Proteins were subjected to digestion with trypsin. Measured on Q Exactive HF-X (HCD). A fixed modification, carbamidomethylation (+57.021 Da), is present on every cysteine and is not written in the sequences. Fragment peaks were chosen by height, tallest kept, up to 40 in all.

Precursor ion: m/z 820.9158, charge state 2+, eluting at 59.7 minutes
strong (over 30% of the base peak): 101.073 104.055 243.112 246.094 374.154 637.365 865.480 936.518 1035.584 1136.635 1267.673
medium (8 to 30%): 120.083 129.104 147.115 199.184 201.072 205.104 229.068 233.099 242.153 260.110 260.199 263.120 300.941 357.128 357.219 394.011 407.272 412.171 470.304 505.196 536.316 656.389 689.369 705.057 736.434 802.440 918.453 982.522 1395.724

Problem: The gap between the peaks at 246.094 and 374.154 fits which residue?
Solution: With a residue mass of 128.059, glutamine (Q) matches the gap of 128.060.

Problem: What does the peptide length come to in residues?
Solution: A total of 14 residues.

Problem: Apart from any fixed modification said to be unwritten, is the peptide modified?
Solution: No, nothing to report.

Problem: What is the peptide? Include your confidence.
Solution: MNQMTVAEVTEFLK, probability 99%

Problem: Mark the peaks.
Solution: 101.07 -> imm(Q), 104.06 -> imm(M), 120.08 -> imm(F), 129.10 -> y1-H2O, 147.12 -> y1, 205.10 -> internal MT-CO, 229.07 -> b2-NH3, 233.10 -> internal MT, 243.11 -> internal NQ, 246.09 -> b2, 260.11 -> internal QM, 260.20 -> y2, 357.13 -> b3-NH3, 374.15 -> b3, 407.27 -> y3, 505.20 -> b4, 536.32 -> y4, 637.37 -> y5, 689.37 -> y12-H2O^2+, 736.43 -> y6, 865.48 -> y7, 936.52 -> y8, 1035.58 -> y9, 1136.64 -> y10, 1267.67 -> y11

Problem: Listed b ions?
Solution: b2, b3 and b4.

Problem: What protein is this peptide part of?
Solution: Uncharacterized protein (CKN69_07355, A0A2R8A3B0, Carnobacterium divergens), residues 1 to 14.